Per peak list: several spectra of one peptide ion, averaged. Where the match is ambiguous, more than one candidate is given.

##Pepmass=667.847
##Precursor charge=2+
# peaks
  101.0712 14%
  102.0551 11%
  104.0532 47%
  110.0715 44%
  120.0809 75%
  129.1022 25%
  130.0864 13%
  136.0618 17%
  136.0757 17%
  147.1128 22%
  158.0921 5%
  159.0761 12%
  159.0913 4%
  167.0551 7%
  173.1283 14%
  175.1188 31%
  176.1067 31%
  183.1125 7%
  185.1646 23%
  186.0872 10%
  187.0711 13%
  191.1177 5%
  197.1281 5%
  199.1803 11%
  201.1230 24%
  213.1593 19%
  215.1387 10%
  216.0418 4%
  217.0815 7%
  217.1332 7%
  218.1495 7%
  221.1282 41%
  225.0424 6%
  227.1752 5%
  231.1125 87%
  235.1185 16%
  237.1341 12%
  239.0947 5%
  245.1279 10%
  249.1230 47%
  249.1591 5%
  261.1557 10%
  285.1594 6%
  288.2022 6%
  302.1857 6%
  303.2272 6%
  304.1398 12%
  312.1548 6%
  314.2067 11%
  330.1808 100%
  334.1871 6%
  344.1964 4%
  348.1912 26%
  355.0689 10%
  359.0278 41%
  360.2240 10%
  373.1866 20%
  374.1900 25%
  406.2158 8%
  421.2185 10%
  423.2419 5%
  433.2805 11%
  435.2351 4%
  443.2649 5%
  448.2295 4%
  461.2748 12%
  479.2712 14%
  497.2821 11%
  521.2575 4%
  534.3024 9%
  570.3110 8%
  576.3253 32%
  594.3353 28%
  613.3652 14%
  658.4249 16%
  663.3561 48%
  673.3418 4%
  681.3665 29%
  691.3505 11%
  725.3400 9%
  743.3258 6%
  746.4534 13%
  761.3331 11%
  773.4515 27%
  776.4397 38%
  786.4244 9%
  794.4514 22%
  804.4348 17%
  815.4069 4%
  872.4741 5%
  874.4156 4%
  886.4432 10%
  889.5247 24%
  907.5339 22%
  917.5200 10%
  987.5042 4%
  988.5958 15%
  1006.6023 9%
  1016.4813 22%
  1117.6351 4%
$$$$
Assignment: FTVLIS[Phospho]PHVNK
Chance of being right: 0.99
Modifications: phosphorylation on S6; Chemical formula: C59H96N15O18P; Theoretical neutral mass: 1333.6795 Da; Explained intensity: 53%; Source protein: Small ribosomal subunit protein uS10 (rpsJ, P0A7R5); Location: 49-59; Residues whose order the peaks leave open: F1-T2
Peaks accounted for:
| m/z | ion |
|---|---|
| 110.07 | immonium H |
| 120.08 | immonium F |
| 129.10 | y1-H2O |
| 130.09 | y1-NH3 |
| 147.11 | y1 |
| 173.13 | internal TV-CO |
| 183.11 | internal TV-H2O |
| 185.16 | internal VL-CO |
| 199.18 | internal LI-CO |
| 201.12 | internal TV |
| 213.16 | internal VL |
| 221.13 | a2 |
| 227.18 | internal LI |
| 231.11 | b2-H2O |
| 235.12 | internal PH |
| 237.13 | internal HV |
| 249.12 | b2 |
| 261.16 | y2 |
| 314.21 | internal TVL |
| 330.18 | b3-H2O |
| 334.19 | internal PHV |
| 348.19 | b3 |
| 360.22 | y3 |
| 433.28 | a4 |
| 443.26 | b4-H2O |
| 448.23 | internal PHVN |
| 461.27 | b4 |
| 479.27 | y4-H2O |
| 497.28 | y4 |
| 594.34 | y5 |
| 663.36 | y6-H3PO4 |
| 743.33 | y6-H2O |
| 761.33 | y6 |
| 776.44 | y7-H3PO4 |
| 874.42 | y7 |
| 889.52 | y8-H3PO4 |
| 987.50 | y8 |
| 988.60 | y9-H3PO4 |

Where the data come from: Species of origin: Escherichia coli. Fragmented by HCD.